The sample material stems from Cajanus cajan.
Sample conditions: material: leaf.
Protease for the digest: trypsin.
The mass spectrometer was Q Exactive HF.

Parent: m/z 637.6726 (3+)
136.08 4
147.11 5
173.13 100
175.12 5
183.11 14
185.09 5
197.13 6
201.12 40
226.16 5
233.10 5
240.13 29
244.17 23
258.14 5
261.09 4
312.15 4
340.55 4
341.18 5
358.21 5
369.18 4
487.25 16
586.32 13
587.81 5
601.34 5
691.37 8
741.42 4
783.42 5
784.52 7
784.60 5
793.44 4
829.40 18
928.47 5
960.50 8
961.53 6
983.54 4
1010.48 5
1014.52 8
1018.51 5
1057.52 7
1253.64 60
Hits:
- TVVTEKPVEVNEVENPK, probability 99%
Cleavages seen: 11 of 16; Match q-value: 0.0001; Species: Cajanus cajan; Order taken from the database: T1-V2, V3-E5, P7-V8, N11-E12
Interpreted peaks:
147.11  y1+
173.13  a2+
183.11  b2-H2O+
197.13  int(PV)
201.12  b2+
226.16  y2-H2O+
240.13  int(EK-H2O)
244.17  y2+
258.14  int(EK)
341.18  y3-NH3+
358.21  y3+
487.25  y4+
586.32  y5+
691.37  y12++
829.40  y7+
928.47  y8+
983.54  b9+
1057.52  y9+
1253.64  y11+